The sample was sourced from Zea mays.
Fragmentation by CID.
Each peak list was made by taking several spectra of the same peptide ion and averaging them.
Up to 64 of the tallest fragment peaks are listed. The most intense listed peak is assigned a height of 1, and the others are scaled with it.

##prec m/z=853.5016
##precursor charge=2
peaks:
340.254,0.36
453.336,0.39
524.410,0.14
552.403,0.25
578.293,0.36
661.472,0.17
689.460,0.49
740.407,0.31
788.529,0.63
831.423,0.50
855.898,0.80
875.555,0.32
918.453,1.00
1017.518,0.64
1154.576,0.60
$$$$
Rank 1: ILLIVHVSPSASNLSR [90%]
Modifications: none
Molecular formula: C76H132N22O22
Calculated monoisotopic mass: 1704.9887 Da
Matched intensity: 83%
Peak assignments: y8 at 831.423 | y9 at 918.453 | y10 at 1017.518 | y11 at 1154.576 | y14^2 at 740.407 | b3 at 340.254 | b4 at 453.336 | b5 at 552.403 | b6 at 689.460 | b7 at 788.529 | b8 at 875.555 | a5 at 524.410 | a6 at 661.472